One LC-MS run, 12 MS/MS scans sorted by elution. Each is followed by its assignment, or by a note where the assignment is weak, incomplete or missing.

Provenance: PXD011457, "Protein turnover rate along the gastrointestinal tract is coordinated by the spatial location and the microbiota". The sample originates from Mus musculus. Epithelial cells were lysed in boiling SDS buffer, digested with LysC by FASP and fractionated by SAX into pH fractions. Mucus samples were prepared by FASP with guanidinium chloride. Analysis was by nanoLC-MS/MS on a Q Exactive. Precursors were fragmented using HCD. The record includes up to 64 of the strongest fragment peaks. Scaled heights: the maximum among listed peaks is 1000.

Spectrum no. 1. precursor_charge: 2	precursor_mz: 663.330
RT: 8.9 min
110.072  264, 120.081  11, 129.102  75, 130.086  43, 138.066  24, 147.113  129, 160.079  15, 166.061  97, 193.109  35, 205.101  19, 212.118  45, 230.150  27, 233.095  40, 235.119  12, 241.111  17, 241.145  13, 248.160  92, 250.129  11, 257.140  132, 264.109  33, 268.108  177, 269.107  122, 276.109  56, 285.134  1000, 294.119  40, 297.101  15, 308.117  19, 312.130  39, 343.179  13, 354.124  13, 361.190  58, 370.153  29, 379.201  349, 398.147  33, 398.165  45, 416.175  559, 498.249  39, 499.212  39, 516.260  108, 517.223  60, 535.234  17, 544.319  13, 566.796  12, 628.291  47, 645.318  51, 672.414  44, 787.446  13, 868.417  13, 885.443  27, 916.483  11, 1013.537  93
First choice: SSHPEDLRAANK via the M+1 peak [more likely than not]
Neutral mass: 1324.645 Da (M+1 peak)
Identified fragments: 147.11 is y1 +K | 672.41 is y6 | 787.45 is y7 +D | 916.48 is y8 +E | 1013.54 is y9 +P | 312.13 is b3 +SSH | 129.10 is y1-18 | 130.09 is y1-17 | 566.80 is y10-18(2+) | 294.12 is b3-18 | 110.07 is immonium H

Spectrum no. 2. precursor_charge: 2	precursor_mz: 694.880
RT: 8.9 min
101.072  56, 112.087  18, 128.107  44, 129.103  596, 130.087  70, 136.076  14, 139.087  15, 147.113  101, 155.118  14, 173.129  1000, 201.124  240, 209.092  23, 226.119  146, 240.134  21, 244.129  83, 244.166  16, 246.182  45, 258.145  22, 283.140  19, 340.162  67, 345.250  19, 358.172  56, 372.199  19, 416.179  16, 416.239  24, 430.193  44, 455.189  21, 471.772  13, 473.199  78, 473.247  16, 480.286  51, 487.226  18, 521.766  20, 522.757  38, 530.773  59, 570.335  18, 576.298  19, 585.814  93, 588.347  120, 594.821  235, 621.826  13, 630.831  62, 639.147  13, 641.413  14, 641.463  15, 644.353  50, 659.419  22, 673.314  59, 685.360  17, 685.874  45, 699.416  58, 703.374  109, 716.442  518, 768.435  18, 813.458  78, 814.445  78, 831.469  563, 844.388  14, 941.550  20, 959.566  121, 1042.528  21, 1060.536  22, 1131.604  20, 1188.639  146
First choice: TVGGDKN(deam)GGTRVVK [almost certain]
Monoisotopic mass: 1387.7419 Da | Matched intensity: 81% | From protein: Large ribosomal subunit protein eL6 (Rpl6, P47911) | Organism: Mus musculus | Neutral mass: 1387.745 Da | Order not fixed by the main ion series: G4-D5, G9-R11
Identified fragments: 147.11 is y1 +K | 246.18 is y2 +V | 345.25 is y3 +V | 659.42 is y6 +GTR | 716.44 is y7 +G | 831.47 is y8 +N(deam) | 416.24 is y8(2+) | 959.57 is y9 +K | 480.29 is y9(2+) | 1131.60 is y11 +GD | 1188.64 is y12 +G | 594.82 is y12(2+) | 644.35 is y13(2+) +V | 201.12 is b2 +TV | 258.15 is b3 +G | 430.19 is b5 +GD | 673.31 is b7 +KN(deam) | 522.76 is b11(2+) | 621.83 is b13(2+) +VV | 129.10 is y1-18 | 130.09 is y1-17 | 641.41 is y6-18 | 699.42 is y7-17 | 813.46 is y8-18 | 814.45 is y8-17 | 941.55 is y9-18 | 471.77 is y9-17(2+) | 585.81 is y12-18(2+) | 240.13 is b3-18 | 173.13 is a2 | 685.87 is precursor-18(2+) | 244.13 is int DK | 358.17 is int GGDK | 372.20 is int GGTR | 416.18 is int GDKN(deam) | 112.09 is immonium R-17

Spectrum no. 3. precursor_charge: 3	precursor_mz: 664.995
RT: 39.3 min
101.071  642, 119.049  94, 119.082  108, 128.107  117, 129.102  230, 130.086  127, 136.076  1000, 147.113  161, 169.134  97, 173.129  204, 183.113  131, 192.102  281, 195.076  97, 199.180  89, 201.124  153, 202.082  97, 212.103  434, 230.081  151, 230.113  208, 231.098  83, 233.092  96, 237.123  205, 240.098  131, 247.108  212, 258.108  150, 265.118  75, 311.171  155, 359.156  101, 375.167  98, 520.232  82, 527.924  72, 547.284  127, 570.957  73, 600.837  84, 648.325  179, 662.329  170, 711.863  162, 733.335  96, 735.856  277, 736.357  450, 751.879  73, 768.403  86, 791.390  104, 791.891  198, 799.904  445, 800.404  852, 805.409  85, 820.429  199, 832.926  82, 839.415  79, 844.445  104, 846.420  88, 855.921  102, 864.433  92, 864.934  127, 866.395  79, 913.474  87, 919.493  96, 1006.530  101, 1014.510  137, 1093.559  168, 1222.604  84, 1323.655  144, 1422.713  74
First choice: YTQPNIC(cam)RNPVC(cam)ANRK via the M+2 peak [more likely than not]; else YTQPNIC(cam)RN(deam)PVC(cam)ANRK via the M+1 peak [less likely]; else YTQPN(deam)IC(cam)RNPVC(cam)ANRK via the M+1 peak [less likely]
From protein: DNA replication licensing factor MCM6 (Mcm6, P97311) | Organism: Mus musculus | Neutral mass: 1991.963 Da (M+2 peak)
Identified fragments (first sequence): 147.11 is y1 +K | 648.33 is y5 | 844.45 is y7 +PV | 799.90 is y13(2+) | 265.12 is b2 +YT | 129.10 is y1-18 | 130.09 is y1-17 | 791.39 is y13-17(2+) | 247.11 is b2-18 | 375.17 is b3-18 | 237.12 is a2 | 311.17 is int NPV | 101.07 is immonium Q | 136.08 is immonium Y | 791.89 is y13-17(2+)+i | 800.40 is y13(2+)+i

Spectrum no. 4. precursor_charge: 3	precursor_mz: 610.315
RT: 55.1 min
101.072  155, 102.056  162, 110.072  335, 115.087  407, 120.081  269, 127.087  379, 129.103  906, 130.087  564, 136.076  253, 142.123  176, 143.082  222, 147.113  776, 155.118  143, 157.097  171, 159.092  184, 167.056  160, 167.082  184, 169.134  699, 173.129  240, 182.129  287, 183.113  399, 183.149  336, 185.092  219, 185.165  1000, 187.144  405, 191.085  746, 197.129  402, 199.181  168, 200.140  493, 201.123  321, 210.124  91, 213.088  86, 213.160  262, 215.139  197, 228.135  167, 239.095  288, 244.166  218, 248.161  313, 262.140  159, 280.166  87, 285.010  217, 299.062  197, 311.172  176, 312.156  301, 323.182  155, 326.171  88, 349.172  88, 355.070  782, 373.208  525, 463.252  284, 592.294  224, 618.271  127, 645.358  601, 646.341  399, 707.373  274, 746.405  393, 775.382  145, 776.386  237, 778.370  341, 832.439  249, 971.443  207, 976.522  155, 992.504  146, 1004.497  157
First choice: AASGTKEDPNLVPSISN(deam)K [highly likely]
Monoisotopic mass: 1827.9214 Da | Matched intensity: 23% | Neutral mass: 1827.923 Da | Order not fixed by the main ion series: S3-N10, P13-I15
Identified fragments: 147.11 is y1 +K | 262.14 is y2 +N(deam) | 349.17 is y3 +S | 646.34 is y6 +PSI | 373.21 is y7(2+) +V | 143.08 is b2 +AA | 971.44 is b10 | 129.10 is y1-18 | 130.09 is y1-17 | 115.09 is a2 | 102.06 is immonium E

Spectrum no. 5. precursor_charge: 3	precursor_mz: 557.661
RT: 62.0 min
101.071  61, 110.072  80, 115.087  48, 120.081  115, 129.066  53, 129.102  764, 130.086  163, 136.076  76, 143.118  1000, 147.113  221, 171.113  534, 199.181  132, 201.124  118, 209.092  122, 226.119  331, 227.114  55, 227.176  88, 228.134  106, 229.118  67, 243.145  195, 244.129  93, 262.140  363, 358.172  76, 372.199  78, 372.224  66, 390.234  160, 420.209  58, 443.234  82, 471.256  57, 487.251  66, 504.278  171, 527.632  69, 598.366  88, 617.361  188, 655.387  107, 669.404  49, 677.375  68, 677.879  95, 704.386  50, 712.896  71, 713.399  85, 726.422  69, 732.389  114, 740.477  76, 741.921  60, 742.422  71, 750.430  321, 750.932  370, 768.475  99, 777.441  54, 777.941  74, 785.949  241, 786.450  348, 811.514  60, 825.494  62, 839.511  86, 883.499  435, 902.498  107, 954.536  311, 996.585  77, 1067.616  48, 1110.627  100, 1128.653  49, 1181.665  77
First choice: VAGASRIIGIDINKDK via the M+1 peak [almost certain]
Monoisotopic mass: 1668.9523 Da | Matched intensity: 72% | From protein: Alcohol dehydrogenase class-3 (Adh5, P28474) | Organism: Mus musculus | Neutral mass: 1669.961 Da (M+1 peak) | Order not fixed by the main ion series: A4-R6
Identified fragments: 147.11 is y1 +K | 262.14 is y2 +D | 390.23 is y3 +K | 504.28 is y4 +N | 617.36 is y5 +I | 732.39 is y6 +D | 902.50 is y8 +GI | 1128.65 is y10 +II | 750.43 is y14(2+) | 785.95 is y15(2+) +A | 171.11 is b2 +VA | 228.13 is b3 +G | 655.39 is b7 | 768.48 is b8 +I | 825.49 is b9 +G | 129.10 is y1-18 | 130.09 is y1-17 | 244.13 is y2-18 | 372.22 is y3-18 | 487.25 is y4-17 | 443.23 is y8-17(2+) | 741.92 is y14-17(2+) | 777.44 is y15-17(2+) | 143.12 is a2 | 740.48 is a8 | 101.07 is int AG-28 | 129.07 is int AG | 199.18 is int II-28 | 201.12 is int ID-28 | 227.18 is int II | 229.12 is int ID | 243.15 is int NK | 358.17 is int NKD | 372.20 is int GASR | 471.26 is int DINK | 742.42 is y14-17(2+)+i | 750.93 is y14(2+)+i | 777.94 is y15-17(2+)+i | 786.45 is y15(2+)+i

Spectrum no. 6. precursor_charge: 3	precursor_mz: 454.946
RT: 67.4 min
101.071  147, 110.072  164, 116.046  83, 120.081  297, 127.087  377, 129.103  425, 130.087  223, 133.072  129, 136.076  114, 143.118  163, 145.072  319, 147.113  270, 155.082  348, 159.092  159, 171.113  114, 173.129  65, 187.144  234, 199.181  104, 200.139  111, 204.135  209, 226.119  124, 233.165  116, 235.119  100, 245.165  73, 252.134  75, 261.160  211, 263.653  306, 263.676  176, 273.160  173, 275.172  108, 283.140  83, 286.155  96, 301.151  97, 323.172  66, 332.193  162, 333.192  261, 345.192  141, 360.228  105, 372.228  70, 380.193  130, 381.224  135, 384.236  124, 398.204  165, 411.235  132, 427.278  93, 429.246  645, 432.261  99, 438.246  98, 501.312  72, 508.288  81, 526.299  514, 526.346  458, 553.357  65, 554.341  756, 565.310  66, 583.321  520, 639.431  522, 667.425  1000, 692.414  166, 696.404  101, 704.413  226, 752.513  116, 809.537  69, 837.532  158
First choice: (cam)-GIRAVLLGPPGAGK [more likely than not]
Neutral mass: 1361.816 Da
Identified fragments: 147.11 is y1 +K | 204.14 is y2 +G | 275.17 is y3 +A | 332.19 is y4 +G | 429.25 is y5 +P | 526.30 is y6 +P | 263.65 is y6(2+) | 583.32 is y7 +G | 696.40 is y8 +L | 384.24 is b3 +(cam)-GIR | 554.34 is b5 +AV | 667.43 is b6 +L | 837.53 is b8 +LG | 129.10 is y1-18 | 130.09 is y1-17 | 438.25 is b4-17 | 200.14 is a2 | 526.35 is a5 | 639.43 is a6 | 809.54 is a8 | 127.09 is int GP-28 | 143.12 is int AV-28 | 155.08 is int GP | 171.11 is int AV | 226.12 is int PGA | 252.13 is int GPP | 283.14 is int PGAG | 323.17 is int PPGA | 380.19 is int PPGAG

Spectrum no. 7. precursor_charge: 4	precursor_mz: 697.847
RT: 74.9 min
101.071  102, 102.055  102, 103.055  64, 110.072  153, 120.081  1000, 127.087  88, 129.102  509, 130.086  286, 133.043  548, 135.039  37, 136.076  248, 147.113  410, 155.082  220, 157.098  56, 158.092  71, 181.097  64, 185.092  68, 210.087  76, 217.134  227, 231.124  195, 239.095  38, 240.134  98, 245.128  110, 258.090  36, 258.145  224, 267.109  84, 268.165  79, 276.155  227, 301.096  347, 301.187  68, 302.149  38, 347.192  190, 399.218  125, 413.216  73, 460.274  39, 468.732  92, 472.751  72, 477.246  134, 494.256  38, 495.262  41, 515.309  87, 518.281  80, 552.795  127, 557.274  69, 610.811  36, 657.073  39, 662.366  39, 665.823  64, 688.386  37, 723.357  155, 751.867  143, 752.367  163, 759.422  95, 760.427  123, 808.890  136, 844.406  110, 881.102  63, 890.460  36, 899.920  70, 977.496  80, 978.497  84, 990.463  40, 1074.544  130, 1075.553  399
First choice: FPGIKHEYQANGPEDLNRTC(cam)IAEK via the M+1 peak [highly likely]
Monoisotopic mass: 2786.3446 Da | Matched intensity: 65% | From protein: Destrin (Dstn, Q9R0P5) | Organism: Mus musculus | Neutral mass: 2787.359 Da (M+1 peak) | Order not fixed by the main ion series: F1-P2, I4-Q9, P13-D15, L16-C20
Identified fragments: 147.11 is y1 +K | 276.16 is y2 +E | 347.19 is y3 +A | 460.27 is y4 +I | 552.80 is y9(2+) | 723.36 is y12(2+) +PED | 751.87 is y13(2+) +G | 808.89 is y14(2+) +N | 844.41 is y15(2+) +A | 245.13 is b2 +FP | 302.15 is b3 +G | 129.10 is y1-18 | 130.09 is y1-17 | 258.15 is y2-18 | 665.82 is y11-18(2+) | 899.92 is y16-17(2+) | 217.13 is a2 | 127.09 is int PG-28 | 155.08 is int PG | 267.11 is int HE | 268.17 is int PGI | 662.37 is int PGIKHE | 101.07 is immonium Q | 102.06 is immonium E | 110.07 is immonium H | 120.08 is immonium F | 133.04 is immonium C(cam) | 136.08 is immonium Y | 752.37 is y13(2+)+i

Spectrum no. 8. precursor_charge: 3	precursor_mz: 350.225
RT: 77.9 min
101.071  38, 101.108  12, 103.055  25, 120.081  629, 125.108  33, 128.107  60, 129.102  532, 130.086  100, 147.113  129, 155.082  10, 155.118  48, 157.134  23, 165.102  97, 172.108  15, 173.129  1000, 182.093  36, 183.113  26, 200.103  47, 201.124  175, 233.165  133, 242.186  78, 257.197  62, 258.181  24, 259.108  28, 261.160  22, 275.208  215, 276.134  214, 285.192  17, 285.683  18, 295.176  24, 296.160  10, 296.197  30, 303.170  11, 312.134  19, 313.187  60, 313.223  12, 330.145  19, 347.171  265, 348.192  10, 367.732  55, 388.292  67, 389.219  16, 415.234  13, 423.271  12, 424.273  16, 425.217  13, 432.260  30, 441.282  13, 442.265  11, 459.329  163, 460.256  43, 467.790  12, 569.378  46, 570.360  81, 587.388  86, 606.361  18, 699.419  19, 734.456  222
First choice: LSLFQAIKK via the M+1 peak [almost certain]
Monoisotopic mass: 1046.6488 Da | Matched intensity: 88% | From protein: Epiplakin (Eppk1, Q8R0W0) | Organism: Mus musculus | Neutral mass: 1047.653 Da (M+1 peak) | Order not fixed by the main ion series: none
Identified fragments: 147.11 is y1 +K | 275.21 is y2 +K | 388.29 is y3 +I | 459.33 is y4 +A | 587.39 is y5 +Q | 734.46 is y6 +F | 367.73 is y6(2+) | 424.27 is y7(2+) +L | 467.79 is y8(2+) +S | 201.12 is b2 +LS | 129.10 is y1-18 | 130.09 is y1-17 | 257.20 is y2-18 | 258.18 is y2-17 | 570.36 is y5-17 | 285.68 is y5-17(2+) | 183.11 is b2-18 | 296.20 is b3-18 | 173.13 is a2 | 172.11 is int QA-28 | 200.10 is int QA | 233.17 is int LF-28 | 242.19 is int IK | 261.16 is int LF | 276.13 is int FQ | 313.19 is int QAI | 313.22 is int AIK | 347.17 is int FQA | 348.19 is int SLF | 389.22 is int LFQ | 441.28 is int QAIK | 460.26 is int LFQA | 101.07 is immonium Q | 101.11 is immonium K | 120.08 is immonium F

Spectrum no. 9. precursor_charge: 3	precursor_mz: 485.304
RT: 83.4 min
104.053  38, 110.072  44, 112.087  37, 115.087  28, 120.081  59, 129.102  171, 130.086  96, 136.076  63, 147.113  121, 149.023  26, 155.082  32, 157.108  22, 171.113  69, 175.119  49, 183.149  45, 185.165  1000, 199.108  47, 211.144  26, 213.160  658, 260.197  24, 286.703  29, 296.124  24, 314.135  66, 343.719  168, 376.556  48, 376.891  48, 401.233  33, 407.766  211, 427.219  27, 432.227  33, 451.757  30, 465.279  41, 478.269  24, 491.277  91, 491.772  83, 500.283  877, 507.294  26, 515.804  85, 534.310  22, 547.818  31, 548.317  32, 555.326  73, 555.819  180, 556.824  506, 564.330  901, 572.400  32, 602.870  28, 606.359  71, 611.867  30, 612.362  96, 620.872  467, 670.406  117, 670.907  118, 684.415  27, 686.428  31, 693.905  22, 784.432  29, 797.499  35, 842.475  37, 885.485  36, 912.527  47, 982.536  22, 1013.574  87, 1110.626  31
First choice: IVIPTDLERLRK via the M+1 peak [almost certain]
Monoisotopic mass: 1451.8824 Da | Matched intensity: 66% | From protein: Syntaxin-17 (Stx17, Q9D0I4) | Organism: Mus musculus | Neutral mass: 1452.890 Da (M+1 peak) | Order not fixed by the main ion series: L7-E8, R9-R11
Identified fragments: 147.11 is y1 +K | 572.40 is y4 +RLR | 286.70 is y4(2+) | 407.77 is y6(2+) +LE | 465.28 is y7(2+) +D | 515.80 is y8(2+) +T | 564.33 is y9(2+) +P | 376.56 is y9(3+) | 620.87 is y10(2+) +I | 670.41 is y11(2+) +V | 213.16 is b2 +IV | 129.10 is y1-18 | 130.09 is y1-17 | 684.42 is y5-17 | 797.50 is y6-17 | 912.53 is y7-17 | 1013.57 is y8-17 | 507.29 is y8-17(2+) | 1110.63 is y9-17 | 555.33 is y9-18(2+) | 555.82 is y9-17(2+) | 611.87 is y10-18(2+) | 612.36 is y10-17(2+) | 185.17 is a2 | 171.11 is int PT-28 | 183.15 is int IP-28 | 199.11 is int PT | 211.14 is int IP | 296.12 is int PTD-18 | 314.14 is int PTD | 427.22 is int IPTD | 112.09 is immonium R-17 | 376.89 is y9(3+)+i | 670.91 is y11(2+)+i

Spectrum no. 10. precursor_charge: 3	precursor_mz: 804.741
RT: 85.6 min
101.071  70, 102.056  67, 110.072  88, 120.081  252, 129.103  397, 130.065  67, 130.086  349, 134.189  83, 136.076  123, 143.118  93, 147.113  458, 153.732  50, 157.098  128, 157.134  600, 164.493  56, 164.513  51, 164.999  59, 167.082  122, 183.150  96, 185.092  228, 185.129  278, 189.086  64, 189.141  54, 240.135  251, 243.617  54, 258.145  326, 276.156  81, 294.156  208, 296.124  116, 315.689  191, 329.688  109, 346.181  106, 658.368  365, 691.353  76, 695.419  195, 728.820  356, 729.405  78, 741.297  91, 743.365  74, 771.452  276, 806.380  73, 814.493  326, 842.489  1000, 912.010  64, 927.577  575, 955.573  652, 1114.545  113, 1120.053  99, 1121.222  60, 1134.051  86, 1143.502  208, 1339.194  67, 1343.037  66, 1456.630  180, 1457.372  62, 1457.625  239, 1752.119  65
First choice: LAPGRSLFIPSESSYDRC(cam)VEK via the M+1 peak [highly likely]
Monoisotopic mass: 2410.1951 Da | Matched intensity: 72% | From protein: Lamina-associated polypeptide 2, isoforms alpha/zeta (Tmpo, Q61033) | Organism: Mus musculus | Neutral mass: 2411.201 Da (M+1 peak) | Order not fixed by the main ion series: L1-A2, P3-L7, P10-E12, S13-Y15, R17-V19
Identified fragments: 147.11 is y1 +K | 276.16 is y2 +E | 691.35 is y5 +RC(cam)V | 346.18 is y5(2+) | 806.38 is y6 +D | 1143.50 is y9 +SSY | 1456.63 is y12 +PSE | 728.82 is y12(2+) | 185.13 is b2 +LA | 695.42 is b7 | 842.49 is b8 +F | 955.57 is b9 +I | 129.10 is y1-18 | 130.09 is y1-17 | 258.15 is y2-18 | 157.13 is a2 | 814.49 is a8 | 927.58 is a9 | 157.10 is int PS-28 | 167.08 is int PS-18 | 185.09 is int PS | 658.37 is int PGRSLF | 102.06 is immonium E | 120.08 is immonium F | 136.08 is immonium Y | 1457.63 is y12+i

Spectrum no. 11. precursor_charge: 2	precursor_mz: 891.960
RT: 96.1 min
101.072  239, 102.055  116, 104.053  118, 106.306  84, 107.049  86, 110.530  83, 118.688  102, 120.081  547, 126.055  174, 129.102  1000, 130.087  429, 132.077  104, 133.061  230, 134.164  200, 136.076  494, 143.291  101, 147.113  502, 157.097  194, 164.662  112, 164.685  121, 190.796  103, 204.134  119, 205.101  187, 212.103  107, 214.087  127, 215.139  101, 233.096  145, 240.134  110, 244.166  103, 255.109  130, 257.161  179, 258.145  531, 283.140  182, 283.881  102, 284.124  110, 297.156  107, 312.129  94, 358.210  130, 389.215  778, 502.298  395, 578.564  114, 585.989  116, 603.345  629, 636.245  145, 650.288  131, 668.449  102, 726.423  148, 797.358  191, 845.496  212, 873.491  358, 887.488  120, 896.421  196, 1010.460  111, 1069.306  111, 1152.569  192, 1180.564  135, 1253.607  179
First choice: (cam)-DRSSFFVNGLTLGGQK [less likely]; else D(cam)RSSFFVNGLTLGGQK [less likely]
Neutral mass: 1781.905 Da
Identified fragments (first sequence): 147.11 is y1 +K | 389.22 is y4 +GGQ | 502.30 is y5 +L | 603.35 is y6 +T | 887.49 is y9 +NGL | 650.29 is b5 | 797.36 is b6 +F | 896.42 is b7 +V | 1010.46 is b8 +N | 1180.56 is b10 +GL | 129.10 is y1-18 | 130.09 is y1-17 | 257.16 is y2-18 | 258.15 is y2-17 | 312.13 is b2-17 | 101.07 is immonium Q | 120.08 is immonium F

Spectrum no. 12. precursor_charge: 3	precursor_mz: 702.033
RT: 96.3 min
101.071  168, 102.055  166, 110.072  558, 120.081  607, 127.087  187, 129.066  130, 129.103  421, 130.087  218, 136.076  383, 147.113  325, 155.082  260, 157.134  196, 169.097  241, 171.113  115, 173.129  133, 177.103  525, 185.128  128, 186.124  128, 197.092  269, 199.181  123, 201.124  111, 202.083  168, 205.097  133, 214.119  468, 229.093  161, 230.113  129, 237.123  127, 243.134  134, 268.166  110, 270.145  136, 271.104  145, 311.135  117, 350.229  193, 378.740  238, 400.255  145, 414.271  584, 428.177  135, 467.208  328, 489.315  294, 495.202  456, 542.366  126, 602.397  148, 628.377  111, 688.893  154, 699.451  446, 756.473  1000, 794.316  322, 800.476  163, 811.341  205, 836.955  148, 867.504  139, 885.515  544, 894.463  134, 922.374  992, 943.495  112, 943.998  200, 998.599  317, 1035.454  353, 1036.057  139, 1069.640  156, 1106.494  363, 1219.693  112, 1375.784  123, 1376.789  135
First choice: C(pyrocam)TLHPSDQLALEGPLSRVK [more likely than not]
Neutral mass: 2103.077 Da
Identified fragments: 147.11 is y1 +K | 489.32 is y4 +SRV | 602.40 is y5 +L | 699.45 is y6 +P | 350.23 is y6(2+) | 756.47 is y7 +G | 378.74 is y7(2+) | 885.52 is y8 +E | 998.60 is y9 +L | 1069.64 is y10 +A | 495.20 is b4 | 794.32 is b7 +PSD | 922.37 is b8 +Q | 1035.45 is b9 +L | 1106.49 is b10 +A | 129.10 is y1-18 | 130.09 is y1-17 | 867.50 is y8-18 | 467.21 is a4 | 127.09 is int GP-28 | 155.08 is int GP | 157.13 is int LA-28 | 173.13 is int LS-28 | 185.13 is int LA | 201.12 is int LS | 243.13 is int LE | 268.17 is int GPL | 428.18 is int PSDQ | 101.07 is immonium Q | 102.06 is immonium E | 110.07 is immonium H